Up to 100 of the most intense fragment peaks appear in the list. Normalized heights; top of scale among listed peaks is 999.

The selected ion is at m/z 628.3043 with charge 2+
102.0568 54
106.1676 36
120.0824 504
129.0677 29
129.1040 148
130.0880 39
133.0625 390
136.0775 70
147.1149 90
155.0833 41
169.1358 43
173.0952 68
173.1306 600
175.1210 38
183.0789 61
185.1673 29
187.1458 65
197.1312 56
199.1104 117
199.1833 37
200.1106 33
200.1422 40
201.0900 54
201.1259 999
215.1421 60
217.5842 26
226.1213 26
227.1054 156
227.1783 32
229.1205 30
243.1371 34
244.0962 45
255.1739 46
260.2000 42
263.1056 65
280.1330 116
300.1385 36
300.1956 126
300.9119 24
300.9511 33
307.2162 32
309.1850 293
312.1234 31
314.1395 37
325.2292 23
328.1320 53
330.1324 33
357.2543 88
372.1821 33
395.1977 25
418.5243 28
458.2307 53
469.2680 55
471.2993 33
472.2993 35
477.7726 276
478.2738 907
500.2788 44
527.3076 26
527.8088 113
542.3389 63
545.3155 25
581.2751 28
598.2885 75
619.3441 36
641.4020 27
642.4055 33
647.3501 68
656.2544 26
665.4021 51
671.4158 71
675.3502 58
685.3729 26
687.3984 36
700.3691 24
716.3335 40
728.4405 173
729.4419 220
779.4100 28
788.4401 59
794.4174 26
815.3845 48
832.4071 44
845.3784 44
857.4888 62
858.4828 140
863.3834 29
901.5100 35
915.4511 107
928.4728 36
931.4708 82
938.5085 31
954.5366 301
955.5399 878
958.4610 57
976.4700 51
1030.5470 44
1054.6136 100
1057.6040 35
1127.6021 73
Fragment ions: 133.0625 y1 +N; 280.1330 y2 +F; 779.4100 y6; 201.0900 b2 +EA; 330.1324 b3 +E; 863.3834 b7; 976.4700 b8 +L; 263.1056 y2-17; 183.0789 b2-18; 312.1234 b3-18; 716.3335 b6-18; 845.3784 b7-18; 958.4610 b8-18; 102.0568 a1; 173.0952 a2; 120.0824 imm(F)
ID: EAEFKEELFN
Estimated probability: 65%
Measured neutral mass: 1254.594 Da

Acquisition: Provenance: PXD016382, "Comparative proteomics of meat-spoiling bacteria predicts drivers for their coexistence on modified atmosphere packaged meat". Sample conditions: material: bacterial cells; medium: meat simulation medium; time: exponential growth phase. Digestion protease: trypsin. The instrument in this experiment was Q Exactive HF-X; ions were fragmented by HCD.